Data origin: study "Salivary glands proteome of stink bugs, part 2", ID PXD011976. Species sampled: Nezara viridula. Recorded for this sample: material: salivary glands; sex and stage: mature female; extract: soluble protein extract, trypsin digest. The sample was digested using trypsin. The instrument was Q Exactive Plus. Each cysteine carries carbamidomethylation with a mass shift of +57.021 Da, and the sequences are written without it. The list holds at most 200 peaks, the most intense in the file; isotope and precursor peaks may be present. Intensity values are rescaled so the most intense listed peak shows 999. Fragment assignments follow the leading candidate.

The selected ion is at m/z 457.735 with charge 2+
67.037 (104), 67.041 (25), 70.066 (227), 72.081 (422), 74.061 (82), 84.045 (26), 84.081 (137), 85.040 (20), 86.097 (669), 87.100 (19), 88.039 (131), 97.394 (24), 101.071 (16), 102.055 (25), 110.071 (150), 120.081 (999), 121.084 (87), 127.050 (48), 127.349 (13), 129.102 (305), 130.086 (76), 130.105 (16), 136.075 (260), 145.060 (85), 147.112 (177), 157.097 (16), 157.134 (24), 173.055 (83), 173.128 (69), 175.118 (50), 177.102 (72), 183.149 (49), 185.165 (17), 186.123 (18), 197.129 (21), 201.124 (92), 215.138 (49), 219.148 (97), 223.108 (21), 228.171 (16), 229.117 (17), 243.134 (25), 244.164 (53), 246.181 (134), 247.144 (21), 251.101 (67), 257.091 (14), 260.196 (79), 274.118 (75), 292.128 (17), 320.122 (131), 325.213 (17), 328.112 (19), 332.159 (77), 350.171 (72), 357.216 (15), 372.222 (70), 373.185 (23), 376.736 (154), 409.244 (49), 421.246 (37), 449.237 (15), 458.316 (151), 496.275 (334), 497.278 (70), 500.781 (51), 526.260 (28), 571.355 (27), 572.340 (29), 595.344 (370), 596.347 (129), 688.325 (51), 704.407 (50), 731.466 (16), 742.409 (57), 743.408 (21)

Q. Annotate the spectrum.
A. Imm-F at 120.081, Imm-V at 72.081, y_5 at 595.344, y_4 at 496.275, y_1-H2O at 129.102, Imm-Y at 136.075, y_1 at 147.112, Imm-K-NH3 at 84.081, y_2 at 246.181, b_3 at 320.122, a_1 at 88.039, y_5 isotope at 596.347, int. FV-CO at 219.148, Imm-F isotope at 121.084, a_2 at 145.060, b_2 at 173.055, int. VSY-H2O at 332.159, y_1-NH3 at 130.086, int. VSY at 350.171, y_4 isotope at 497.278, int. SY at 251.101, y_6 at 742.409, y_3 at 409.244, int. FV at 247.144, int. SY-CO at 223.108, y_6 isotope at 743.408, a_3 at 292.128, y_1-H2O isotope at 130.105, y_2-H2O at 228.171, int. VSYV at 449.237

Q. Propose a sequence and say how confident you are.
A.
1) DGFVSYVK | 99%

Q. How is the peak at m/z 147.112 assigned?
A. m/z 147.112 is labelled y_1, which refers to the last residue (K), charge 1+.